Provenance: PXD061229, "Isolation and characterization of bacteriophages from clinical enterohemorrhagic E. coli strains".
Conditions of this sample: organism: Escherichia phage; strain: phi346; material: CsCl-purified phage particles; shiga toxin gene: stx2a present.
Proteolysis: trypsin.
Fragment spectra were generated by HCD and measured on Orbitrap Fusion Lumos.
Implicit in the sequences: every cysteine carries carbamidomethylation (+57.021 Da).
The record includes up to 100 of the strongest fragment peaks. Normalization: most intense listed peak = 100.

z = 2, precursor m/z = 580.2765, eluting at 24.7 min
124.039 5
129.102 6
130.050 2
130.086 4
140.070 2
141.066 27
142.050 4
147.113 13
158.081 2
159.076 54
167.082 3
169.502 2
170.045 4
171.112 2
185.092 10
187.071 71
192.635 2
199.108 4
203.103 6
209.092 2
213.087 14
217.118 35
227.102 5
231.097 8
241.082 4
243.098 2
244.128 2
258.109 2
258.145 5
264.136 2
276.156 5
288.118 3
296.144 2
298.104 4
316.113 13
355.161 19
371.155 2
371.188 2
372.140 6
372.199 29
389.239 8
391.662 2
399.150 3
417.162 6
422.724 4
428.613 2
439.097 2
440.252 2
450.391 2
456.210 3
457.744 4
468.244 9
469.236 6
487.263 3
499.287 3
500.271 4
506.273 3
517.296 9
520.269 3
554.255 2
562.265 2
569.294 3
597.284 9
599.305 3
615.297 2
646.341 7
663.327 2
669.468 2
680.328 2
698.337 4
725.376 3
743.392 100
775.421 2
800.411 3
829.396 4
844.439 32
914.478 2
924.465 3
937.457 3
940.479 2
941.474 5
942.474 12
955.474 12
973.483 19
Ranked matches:
- GEETPEQLEK (99%)
Formula: C48H78N12O21 | Monoisotopic mass: 1158.5404 Da | Intensity explained: 71% | Bond coverage: 8 of 9 | Neutral mass: 1158.538 Da | Peptide ends: one end was not made by the enzyme | Stretches of unproven order: G1-E2
Fragment ions:
y1-H2O: 129.102
y1-NH3: 130.086
y1: 147.113
a2: 159.076
internal TP-CO: 171.112
b2: 187.071
internal TP: 199.108
internal ET-CO: 203.103
internal PE-H2O: 209.092
internal ET-H2O: 213.087
internal PE: 227.102
internal ET: 231.097
internal EQ: 258.109
y2-H2O: 258.145
y2: 276.156
a3: 288.118
b3-H2O: 298.104
b3: 316.113
internal PEQ: 355.161
y6^2: 372.199
y3: 389.239
b4-H2O: 399.150
b4: 417.162
y7^2: 422.724
internal TPEQ: 456.210
internal PEQL: 468.244
y4-H2O: 499.287
y4-NH3: 500.271
y4: 517.296
internal PEQLE: 597.284
y5: 646.341
y6-H2O: 725.376
y6: 743.392
y7: 844.439
y8-H2O: 955.474
y8: 973.483